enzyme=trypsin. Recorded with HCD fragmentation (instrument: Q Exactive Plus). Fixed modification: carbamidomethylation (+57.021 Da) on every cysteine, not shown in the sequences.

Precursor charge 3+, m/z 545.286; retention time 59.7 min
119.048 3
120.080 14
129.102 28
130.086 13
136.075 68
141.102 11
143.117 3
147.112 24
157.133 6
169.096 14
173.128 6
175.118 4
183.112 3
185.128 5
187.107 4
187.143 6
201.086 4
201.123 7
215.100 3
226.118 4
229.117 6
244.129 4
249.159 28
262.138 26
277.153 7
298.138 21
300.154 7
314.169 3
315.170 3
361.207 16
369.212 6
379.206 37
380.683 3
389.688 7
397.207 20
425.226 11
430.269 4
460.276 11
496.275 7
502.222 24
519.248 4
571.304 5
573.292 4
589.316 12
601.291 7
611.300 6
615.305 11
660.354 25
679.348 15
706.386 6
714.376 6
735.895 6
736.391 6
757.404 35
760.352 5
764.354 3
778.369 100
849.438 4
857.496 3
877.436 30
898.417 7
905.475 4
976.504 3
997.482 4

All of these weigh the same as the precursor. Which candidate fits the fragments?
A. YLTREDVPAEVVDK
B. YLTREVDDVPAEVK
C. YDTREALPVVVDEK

A fits best. Matched b and y ions stand at 14 for A, 7 for B and 3 for C.

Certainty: 99%
Fragment matches:
mz,ion
129.102,y1-H2O
130.086,y1-NH3
136.075,imm. Y
141.102,internal-PA-CO
147.112,y1
169.096,internal-PA
187.107,internal-DV-CO
201.086,internal-AE
201.123,internal-EV-CO
215.100,internal-DV
229.117,internal-EV
244.129,y2-H2O
249.159,a2
262.138,y2
277.153,b2
298.138,internal-PAE
300.154,internal-AEV
314.169,internal-VVD
361.207,y3
379.206,y7++
380.683,b6-H2O++
389.688,b6++
397.207,internal-VPAE
460.276,y4
496.275,internal-PAEVV
502.222,internal-TRED
571.304,y5-H2O
589.316,y5
611.300,internal-PAEVVD
660.354,y6
679.348,y12++
735.895,y13++
736.391,y13++ 13C
757.404,y7
760.352,b6-H2O
778.369,b6
849.438,a7
877.436,b7